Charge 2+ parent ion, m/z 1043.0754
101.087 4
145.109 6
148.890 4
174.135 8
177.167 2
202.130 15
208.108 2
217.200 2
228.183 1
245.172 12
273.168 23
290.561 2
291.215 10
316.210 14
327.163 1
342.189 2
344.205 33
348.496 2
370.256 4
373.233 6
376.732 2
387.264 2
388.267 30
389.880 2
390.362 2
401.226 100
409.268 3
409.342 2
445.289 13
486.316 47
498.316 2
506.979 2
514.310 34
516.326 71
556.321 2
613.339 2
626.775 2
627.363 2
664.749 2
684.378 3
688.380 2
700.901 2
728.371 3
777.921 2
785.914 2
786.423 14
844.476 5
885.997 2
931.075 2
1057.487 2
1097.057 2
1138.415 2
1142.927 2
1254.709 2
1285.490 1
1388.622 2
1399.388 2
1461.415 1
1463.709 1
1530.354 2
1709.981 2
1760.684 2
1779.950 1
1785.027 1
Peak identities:
291.215,y1 +K(+144.10)
388.267,y2 +P
445.289,y3 +G
516.326,y4 +A
688.380,y6 +GD
844.476,y7 +R
786.423,y13^2
202.130,b1 +(+144.10)-G
273.168,b2 +A
344.205,b3 +A
401.226,b4 +G
514.310,b5 +L
627.363,b6 +P(+15.99)
684.378,b7 +G
370.256,y2-H2O
498.316,y4-H2O
613.339,y5-H2O
174.135,a1
245.172,a2
316.210,a3
373.233,a4
486.316,a5
556.321,int(P(+15.99)GP(+15.99)K(+144.10))
728.371,int(P(+15.99)GP(+15.99)K(+144.10)GD)
145.109,tag ion
Sequence: (+144.10)-GAAGLP(+15.99)GP(+15.99)K(+144.10)GDRGDAGPK(+144.10) (75%)

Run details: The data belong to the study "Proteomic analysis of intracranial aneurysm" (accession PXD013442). organism=Homo sapiens. Conditions of this sample: material: brain vessel tissue; groups in itraq mix: control and three intracranial aneurysm subgroups (pooled). Digestion of the proteins employed trypsin. Measured on LTQ Orbitrap (HCD).